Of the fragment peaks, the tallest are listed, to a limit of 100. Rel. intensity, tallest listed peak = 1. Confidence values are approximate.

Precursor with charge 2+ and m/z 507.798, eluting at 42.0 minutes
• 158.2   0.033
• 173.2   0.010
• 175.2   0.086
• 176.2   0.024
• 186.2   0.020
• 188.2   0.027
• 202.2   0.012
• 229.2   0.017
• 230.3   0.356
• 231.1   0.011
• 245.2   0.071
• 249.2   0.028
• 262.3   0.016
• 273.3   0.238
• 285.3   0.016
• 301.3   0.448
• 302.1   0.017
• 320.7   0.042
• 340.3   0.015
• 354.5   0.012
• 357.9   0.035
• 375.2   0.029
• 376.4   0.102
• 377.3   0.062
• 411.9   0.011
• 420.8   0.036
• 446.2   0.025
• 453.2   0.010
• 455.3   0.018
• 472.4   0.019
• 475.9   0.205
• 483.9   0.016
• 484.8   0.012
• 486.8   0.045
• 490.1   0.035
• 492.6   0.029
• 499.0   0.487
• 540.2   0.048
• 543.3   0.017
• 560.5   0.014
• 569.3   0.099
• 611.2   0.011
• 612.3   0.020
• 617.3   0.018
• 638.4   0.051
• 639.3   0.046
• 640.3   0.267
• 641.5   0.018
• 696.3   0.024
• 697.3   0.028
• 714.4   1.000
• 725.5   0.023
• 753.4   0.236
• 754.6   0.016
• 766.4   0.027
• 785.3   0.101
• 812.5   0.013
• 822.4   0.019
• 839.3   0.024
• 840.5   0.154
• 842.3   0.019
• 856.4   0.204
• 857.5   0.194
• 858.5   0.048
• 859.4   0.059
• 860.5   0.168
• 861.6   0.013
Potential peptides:
- [TMT6plex]-APGNAISR: 0.99
Mods: a TMT 6/10/11-plex tag on the N-terminus | Backbone bonds with an ion: 5 of 7 | From protein: Kinesin-like protein (PAPYR_8701, A0ABQ8UFJ9) | Stretches of unproven order: P2-N4
Peak annotations: 158.2: y1-NH3+, 175.2: y1+, 245.2: y2-NH3+, 273.3: a1+, 301.3: b1+, 357.9: y7++, 375.2: y3+, 446.2: y4+, 499.0: p-H2O++, 569.3: b4+, 640.3: b5+, 641.5: b5+ isotope, 697.3: y7-NH3+, 714.4: y7+, 725.5: a6+, 753.4: b6+, 840.5: b7+

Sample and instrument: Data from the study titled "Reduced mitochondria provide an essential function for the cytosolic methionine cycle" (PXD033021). organism=Paratrimastix pyriformis. Experimental condition: material: cells; tmt channels: differential centrifugation subcellular fractions (LOPIT). The protein sample was treated with trypsin for digestion. Fragmentation by CID; spectra measured on Orbitrap Fusion. Fragment tolerance: 0.5 m/z.